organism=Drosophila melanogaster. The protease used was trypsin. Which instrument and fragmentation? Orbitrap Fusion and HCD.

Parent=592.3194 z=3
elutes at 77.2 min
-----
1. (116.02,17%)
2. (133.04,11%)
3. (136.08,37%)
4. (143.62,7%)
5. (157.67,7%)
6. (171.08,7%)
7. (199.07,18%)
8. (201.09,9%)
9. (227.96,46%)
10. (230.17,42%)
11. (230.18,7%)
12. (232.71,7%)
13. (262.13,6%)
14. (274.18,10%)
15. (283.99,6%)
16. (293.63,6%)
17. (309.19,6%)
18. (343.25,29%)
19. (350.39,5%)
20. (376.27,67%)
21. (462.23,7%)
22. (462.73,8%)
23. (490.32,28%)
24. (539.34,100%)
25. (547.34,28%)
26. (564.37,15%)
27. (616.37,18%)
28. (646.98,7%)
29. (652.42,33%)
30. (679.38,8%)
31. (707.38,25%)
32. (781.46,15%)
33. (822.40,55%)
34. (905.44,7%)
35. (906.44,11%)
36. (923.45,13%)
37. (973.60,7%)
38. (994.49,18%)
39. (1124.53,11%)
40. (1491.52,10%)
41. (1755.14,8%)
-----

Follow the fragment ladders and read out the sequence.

Precursor at m/z 592.3194 and 3+, hence neutral mass 1773.936 Da.

From a start of water plus a proton (19.018), the y ions read from the C-terminal end:
y1 376.27: +357.25 = K(+229.16)
y2 539.34: +163.07 = Y
y3 652.42: +113.08 = L/I
y4 781.46: +129.04 = E
Remaining mass between the last y ion and MH+: 993.48 = a stretch that the mass alone does not identify

For the b series, read from the N-terminus and start from a proton (1.007):
b1 343.25: +342.24 = L/I with the terminal +229.16
b2 490.32: +147.07 = F
b3 547.34: +57.02 = G
b4 707.38: +160.04 = C(+57.02)
b5 822.40: +115.02 = D
b6 923.45: +101.05 = T
b7 994.49: +71.04 = A

Record: peptide [TMT6plex]-LFGC[Carbamidomethyl]DTAELYK[TMT6plex], matched; mass 1773.938 Da, calculated. These steps cannot tell L from I.

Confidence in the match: 99%
Peak labels:
539.34  y2
376.27  y1
822.40  b5
230.17  intact tag
136.08  imm(Y)
652.42  y3
343.25  b1
490.32  b2
547.34  b3
707.38  b4
994.49  b7
781.46  y4
923.45  b6
133.04  imm(C(cam))
201.09  int(AE)
679.38  a4
905.44  b6-H2O